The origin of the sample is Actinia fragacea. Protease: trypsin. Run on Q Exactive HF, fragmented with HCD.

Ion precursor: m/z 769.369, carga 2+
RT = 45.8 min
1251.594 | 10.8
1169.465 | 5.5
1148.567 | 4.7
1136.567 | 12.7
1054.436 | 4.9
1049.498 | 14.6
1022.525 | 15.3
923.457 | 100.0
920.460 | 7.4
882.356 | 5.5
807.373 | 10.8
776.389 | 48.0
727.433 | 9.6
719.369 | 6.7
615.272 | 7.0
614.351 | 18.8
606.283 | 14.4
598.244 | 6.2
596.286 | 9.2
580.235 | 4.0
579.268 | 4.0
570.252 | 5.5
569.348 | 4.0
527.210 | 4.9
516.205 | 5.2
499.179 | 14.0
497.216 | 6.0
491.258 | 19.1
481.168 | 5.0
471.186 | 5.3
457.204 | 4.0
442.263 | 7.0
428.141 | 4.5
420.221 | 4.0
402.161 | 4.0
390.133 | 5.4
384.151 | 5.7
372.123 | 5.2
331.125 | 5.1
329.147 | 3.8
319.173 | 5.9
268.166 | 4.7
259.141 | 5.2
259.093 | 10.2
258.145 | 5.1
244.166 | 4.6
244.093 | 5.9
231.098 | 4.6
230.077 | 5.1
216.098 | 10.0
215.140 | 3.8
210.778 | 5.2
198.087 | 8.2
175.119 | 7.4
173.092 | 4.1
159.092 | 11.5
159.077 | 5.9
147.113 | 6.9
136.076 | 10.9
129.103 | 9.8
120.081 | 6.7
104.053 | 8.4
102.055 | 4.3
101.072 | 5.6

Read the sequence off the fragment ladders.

The precursor at m/z 769.369 with charge 2+ has a neutral mass of 1536.723 Da.

y ions read from the C-terminal end; the starting point is water plus a proton (19.018):
y1 175.119: +156.101 = R
y3 319.173: +144.054 = a gap (could be G + S, in either order)
y4 420.221: +101.048 = T
y5 491.258: +71.037 = A
y6 606.283: +115.025 = D
y7 719.369: +113.086 = L/I
y8 776.389: +57.020 = G
y9 923.457: +147.068 = F
y10 1022.525: +99.068 = V
y11 1136.567: +114.042 = N
y12 1251.594: +115.027 = D
Step from the last y ion to MH+: 286.14 = an unread stretch

b ions in order from the N-terminus, measured from a proton (1.007):
b2 159.077: +158.070 = a gap (could be A + S, or G + T, in either order)
b3 216.098: +57.021 = G
b ion 402.161: +186.063 = a gap (could be W, or A + D, or E + G, in either order)
b ion 516.205: +114.044 = N
b ion 615.272: +99.067 = V

From b 216.098, y 1251.594 and the neutral mass: 71.05 = A

Putting the steps together: (158.070 Da)GADNVFGLDAT(144.054 Da)R. This is not a full sequence. Each L may be isoleucine.

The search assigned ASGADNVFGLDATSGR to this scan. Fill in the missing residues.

158.070: AS, 158.069 by calculation
144.054: SG, 144.053 by calculation
Peptide mass: 1536.717 Da (calculated).

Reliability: 0.99
Peak annotations: {"Imm-F": 120.081, "b2+": 159.077, "internal AT": 173.092, "y1+": 175.119, "b3-H2O+": 198.087, "b3+": 216.098, "internal DN": 230.077, "internal GAD": 244.093, "y3+": 319.173, "internal DNV": 329.147, "internal SGAD": 331.125, "b5-H2O+": 384.151, "b5+": 402.161, "y4+": 420.221, "y5+": 491.258, "b6-NH3+": 499.179, "b6+": 516.205, "b7-NH3+": 598.244, "y6+": 606.283, "b7+": 615.272, "y7+": 719.369, "y8+": 776.389, "y9+": 923.457, "y10+": 1022.525, "y11+": 1136.567, "y12+": 1251.594}